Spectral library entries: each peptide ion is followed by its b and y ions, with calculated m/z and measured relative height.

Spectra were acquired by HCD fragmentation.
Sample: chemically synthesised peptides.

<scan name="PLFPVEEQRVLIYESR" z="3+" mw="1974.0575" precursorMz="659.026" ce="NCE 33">
<mz>809.433 882.968 211.144 939.510 262.151 760.907 711.373 358.213 582.330 175.119 646.852 667.341 780.425 554.257 879.493</mz>
<ab>999 605 519 164 160 102 76 76 75 63 54 22 21 21 20</ab>
<ann>"y13^2" "y14^2" "b2" "y15^2" "y2" "y12^2" "y11^2" "b3" "y9^2" "y1" "y10^2" "y5" "y6" "y4" "y7"</ann>
</scan>

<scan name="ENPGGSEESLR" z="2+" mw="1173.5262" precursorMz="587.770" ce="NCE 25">
<mz>466.228 931.448 244.093 777.374 834.395 720.352 633.320 504.278 375.235 523.249 175.119 398.167 288.203 455.188 341.146 800.306 542.221 1045.491</mz>
<ab>999 180 71 50 49 29 25 17 17 16 9 5 5 3 2 1 1 1</ab>
<ann>"y9^2" "y9" "b2" "y7" "y8" "y6" "y5" "y4" "y3" "y10^2" "y1" "b4" "y2" "b5" "b3" "b8" "b6" "y10"</ann>
</scan>

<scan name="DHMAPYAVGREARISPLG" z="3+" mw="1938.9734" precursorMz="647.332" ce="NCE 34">
<mz>253.093 844.451 778.931 743.412 384.134 455.171 286.176 713.430 189.123 373.208 613.354 694.886 842.473 528.301 443.200 577.836 499.791</mz>
<ab>999 798 662 607 293 84 76 38 32 27 27 20 20 13 10 8 5</ab>
<ann>"b2" "y16^2" "y15^2" "y14^2" "b3" "b4" "y3" "y7" "y2" "y4" "y12^2" "y13^2" "y8" "y10^2" "b8^2" "y11^2" "y9^2"</ann>
</scan>

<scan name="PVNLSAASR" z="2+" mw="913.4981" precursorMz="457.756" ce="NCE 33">
<mz>718.384 197.128 491.257 817.453 311.171 604.341 175.119 404.225 333.188 582.325 424.255 262.151</mz>
<ab>999 894 369 293 265 204 99 90 41 29 22 13</ab>
<ann>"y7" "b2" "y5" "y8" "b3" "y6" "y1" "y4" "y3" "b6" "b4" "y2"</ann>
</scan>

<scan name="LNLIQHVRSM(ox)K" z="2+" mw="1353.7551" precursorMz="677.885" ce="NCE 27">
<mz>341.218 901.467 228.134 773.409 621.343 537.281 507.779 147.113 564.321 1014.551 636.350 818.488 604.832 719.420</mz>
<ab>999 903 808 681 622 535 489 482 411 397 335 275 253 240</ab>
<ann>"b3" "y7" "b2" "y6" "y10^2" "y4" "y8^2" "y1" "y9^2" "y8" "y5" "b7" "b10^2" "b6"</ann>
</scan>

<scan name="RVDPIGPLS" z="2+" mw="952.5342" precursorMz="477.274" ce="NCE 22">
<mz>638.362 368.211 581.341 373.208 316.187 848.499 319.685 424.753 106.050 371.204 583.345 219.134 256.177 291.174 698.372 735.415</mz>
<ab>999 681 528 244 164 164 101 99 77 70 33 12 7 6 6 6</ab>
<ann>"b6" "b7^2" "b5" "y4" "y3" "b8" "b6^2" "b8^2" "y1" "b3" "y6" "y2" "b2" "b5^2" "y7" "b7"</ann>
</scan>

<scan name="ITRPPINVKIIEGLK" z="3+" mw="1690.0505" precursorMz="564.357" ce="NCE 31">
<mz>672.429 147.113 800.524 792.473 891.541 678.430 559.345 566.864 396.740 317.218 400.766 446.261 446.274 660.916 371.240 215.139 716.438 1013.635 450.300 738.967 283.176 507.321 623.406 899.592 687.927 1019.636 260.197 186.124 510.322 234.650 565.346 159.113</mz>
<ab>999 924 619 481 365 280 278 225 224 216 209 209 209 182 179 156 153 122 87 86 81 80 70 70 66 49 47 37 31 30 26 13</ab>
<ann>"y6" "y1" "y7" "b7" "b8" "b6" "y5" "b10^2" "b7^2" "y3" "y7^2" "y4" "b8^2" "y12^2" "b3" "b2" "b13^2" "y9" "y8^2" "y13^2" "b5^2" "y9^2" "b11^2" "y8" "b12^2" "b9" "y2" "b3^2" "b9^2" "b4^2" "b5" "y3^2"</ann>
</scan>

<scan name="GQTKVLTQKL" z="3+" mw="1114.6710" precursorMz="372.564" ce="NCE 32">
<mz>260.197 489.303 132.102 514.298 186.087 701.456 602.387 388.255 287.135 415.279 245.155</mz>
<ab>999 546 418 341 325 243 202 127 103 40 37</ab>
<ann>"y2" "y4" "y1" "b5" "b2" "y6" "y5" "y3" "b3" "y7^2" "y4^2"</ann>
</scan>

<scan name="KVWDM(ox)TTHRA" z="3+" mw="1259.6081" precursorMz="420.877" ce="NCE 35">
<mz>484.263 383.215 585.310 246.156 517.230 529.277 847.373 192.111 242.635 424.190 228.171 566.764 366.677 732.346 293.159 414.250 676.312 389.184 1033.452 338.660</mz>
<ab>999 988 589 306 269 254 235 165 157 113 108 104 91 91 73 44 33 22 18 13</ab>
<ann>"y4" "y3" "y5" "y2" "y8^2" "b4" "y7" "y3^2" "y4^2" "y7^2" "b2" "y9^2" "y6^2" "y6" "y5^2" "b3" "b5" "b6^2" "y8" "b5^2"</ann>
</scan>

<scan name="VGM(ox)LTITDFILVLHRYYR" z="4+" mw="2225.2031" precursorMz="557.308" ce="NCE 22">
<mz>560.325 798.438 616.867 747.914 532.628 690.401 604.005 503.783 709.719 854.980 690.712 641.700 994.491 847.423 905.504 631.348 460.603 498.945 454.248 304.133</mz>
<ab>999 570 439 386 323 321 281 276 244 224 201 175 174 167 150 149 136 120 112 104</ab>
<ann>"y8^2" "y12^2" "y9^2" "y11^2" "y12^3" "y10^2" "y14^3" "y7^2" "y17^3" "y13^2" "y16^3" "y15^3" "b9" "b8" "y14^2" "b6" "y10^3" "y11^3" "y6^2" "b3"</ann>
</scan>